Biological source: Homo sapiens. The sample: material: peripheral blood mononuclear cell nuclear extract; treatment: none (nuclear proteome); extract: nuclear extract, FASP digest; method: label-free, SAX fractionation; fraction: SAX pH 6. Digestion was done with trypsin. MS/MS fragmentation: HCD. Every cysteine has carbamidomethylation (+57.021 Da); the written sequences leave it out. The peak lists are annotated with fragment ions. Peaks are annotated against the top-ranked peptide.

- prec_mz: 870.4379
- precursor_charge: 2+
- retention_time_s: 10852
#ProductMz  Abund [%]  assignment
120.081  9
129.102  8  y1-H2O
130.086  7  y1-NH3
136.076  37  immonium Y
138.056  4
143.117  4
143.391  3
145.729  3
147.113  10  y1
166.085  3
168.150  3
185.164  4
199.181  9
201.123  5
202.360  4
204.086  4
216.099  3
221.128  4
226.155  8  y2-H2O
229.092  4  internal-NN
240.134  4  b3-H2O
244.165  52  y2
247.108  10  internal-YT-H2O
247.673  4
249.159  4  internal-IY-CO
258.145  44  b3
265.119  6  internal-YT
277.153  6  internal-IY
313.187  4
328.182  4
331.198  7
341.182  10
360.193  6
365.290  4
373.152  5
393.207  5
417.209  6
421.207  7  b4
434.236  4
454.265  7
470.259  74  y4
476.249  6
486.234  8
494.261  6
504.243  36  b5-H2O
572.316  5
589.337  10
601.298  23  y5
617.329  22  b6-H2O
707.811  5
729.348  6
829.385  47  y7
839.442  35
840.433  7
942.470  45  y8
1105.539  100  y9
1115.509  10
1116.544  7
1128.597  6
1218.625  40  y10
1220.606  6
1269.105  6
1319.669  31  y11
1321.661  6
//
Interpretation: SGIYTIYINNMPEPK (99%)
Mods: none
Formula: C79H122N18O24S
Precursor mass error: +0.7 ppm
Bond coverage: 10 of 14
Protein: Angiopoietin-1 (ANGPT1, Q15389)
Species: Homo sapiens
Precursor neutral mass: 1738.861 Da